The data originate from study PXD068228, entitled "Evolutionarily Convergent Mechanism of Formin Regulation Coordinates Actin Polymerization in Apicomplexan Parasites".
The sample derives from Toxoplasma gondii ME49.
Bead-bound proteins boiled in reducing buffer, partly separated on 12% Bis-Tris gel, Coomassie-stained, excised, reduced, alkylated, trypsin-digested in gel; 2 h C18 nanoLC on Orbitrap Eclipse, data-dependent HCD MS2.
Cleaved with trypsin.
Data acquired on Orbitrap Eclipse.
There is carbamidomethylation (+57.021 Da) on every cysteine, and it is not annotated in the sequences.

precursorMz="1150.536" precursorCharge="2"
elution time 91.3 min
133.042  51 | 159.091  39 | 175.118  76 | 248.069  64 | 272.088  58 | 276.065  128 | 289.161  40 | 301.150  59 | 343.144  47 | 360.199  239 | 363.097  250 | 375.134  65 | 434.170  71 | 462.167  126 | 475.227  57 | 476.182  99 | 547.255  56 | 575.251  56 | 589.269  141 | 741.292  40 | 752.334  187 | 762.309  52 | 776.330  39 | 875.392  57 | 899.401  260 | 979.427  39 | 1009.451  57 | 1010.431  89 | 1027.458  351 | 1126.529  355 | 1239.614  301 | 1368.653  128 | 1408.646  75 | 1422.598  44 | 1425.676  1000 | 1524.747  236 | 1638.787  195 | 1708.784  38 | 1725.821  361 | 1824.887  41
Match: ISCDVSNVGELVQFYNDANR - confident, 99%
Molecular formula: C97H150N28O35S; Calculated monoisotopic mass: 2299.0539 Da; Bond coverage: 16 of 19; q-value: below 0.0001; Source protein: DNA topoisomerase I (TGME49_234360, S8F040); Precursor neutral mass: 2299.057 Da; Stretches of unproven order: I1-D4
Fragment ions:
133.042: imm. C(cam)
175.118: y1
248.069: int. SC
276.065: int. CD
289.161: y2
301.150: int. VSN
343.144: b3-18
360.199: y3
363.097: int. SCD
375.134: int. CDV
462.167: int. SCDV
475.227: y4
476.182: b4
547.255: a5
575.251: b5
589.269: y5
752.334: y6
776.330: b7
875.392: b8
899.401: y7
1009.451: y8-18
1010.431: y8-17
1027.458: y8
1126.529: y9
1239.614: y10
1368.653: y11
1408.646: y12-17
1425.676: y12
1524.747: y13
1638.787: y14
1708.784: y15-17
1725.821: y15
1824.887: y16